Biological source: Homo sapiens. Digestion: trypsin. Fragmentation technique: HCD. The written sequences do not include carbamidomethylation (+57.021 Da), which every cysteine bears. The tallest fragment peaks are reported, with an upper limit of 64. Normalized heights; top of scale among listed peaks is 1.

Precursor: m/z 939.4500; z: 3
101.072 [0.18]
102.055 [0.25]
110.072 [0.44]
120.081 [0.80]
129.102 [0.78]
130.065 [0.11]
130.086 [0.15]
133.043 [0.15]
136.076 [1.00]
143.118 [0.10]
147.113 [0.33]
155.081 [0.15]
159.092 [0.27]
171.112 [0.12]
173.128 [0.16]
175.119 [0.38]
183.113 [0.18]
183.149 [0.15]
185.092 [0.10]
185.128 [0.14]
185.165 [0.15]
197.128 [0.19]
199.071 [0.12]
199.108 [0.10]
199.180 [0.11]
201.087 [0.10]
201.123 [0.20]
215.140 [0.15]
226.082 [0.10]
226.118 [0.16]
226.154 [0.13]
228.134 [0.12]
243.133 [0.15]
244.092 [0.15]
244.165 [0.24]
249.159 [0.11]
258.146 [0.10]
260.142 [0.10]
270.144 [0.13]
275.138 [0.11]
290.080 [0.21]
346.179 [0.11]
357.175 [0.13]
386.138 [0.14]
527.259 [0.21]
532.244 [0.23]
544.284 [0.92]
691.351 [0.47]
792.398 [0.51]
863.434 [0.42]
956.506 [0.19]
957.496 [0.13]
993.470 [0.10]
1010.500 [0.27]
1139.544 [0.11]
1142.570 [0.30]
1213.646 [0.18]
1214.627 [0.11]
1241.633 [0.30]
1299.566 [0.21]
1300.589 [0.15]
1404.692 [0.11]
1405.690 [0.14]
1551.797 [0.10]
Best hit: LSRLELEDEGVYICEFATFPTGNR (90%)
Modified residues: only the fixed ones | Chemical formula: C124H190N32O41S | Monoisotopic mass: 2815.3487 Da | Precursor mass error: -7.3 ppm | Backbone bonds with an ion: 14 of 23 | Protein: Nectin-1 (NECTIN1, Q15223) | Precursor neutral mass: 2815.328 Da | Stretches of unproven order: L1-S2, R3-D8, E9-G10, P20-T21, G22-N23
Assigned peaks: 136.08 (immonium Y), 544.28 (y5), 120.08 (immonium F), 792.40 (y7), 691.35 (y6), 863.43 (y8), 175.12 (y1), 1142.57 (b10), 1241.63 (b11), 1010.50 (y9), 102.06 (immonium E), 1299.57 (y11), 527.26 (y5-17), 290.08 (internal-CE), 201.12 (b2), 956.51 (b8), 1213.65 (a11), 183.11 (b2-18), 173.13 (a2), 133.04 (immonium C(cam)), 215.14 (internal-LE-28), 243.13 (internal-LE), 1405.69 (b12 isotope), 171.11 (internal-PT-28), 1139.54 (y10), 1404.69 (b12), 346.18 (y3), 199.11 (internal-PT), 993.47 (y9-17)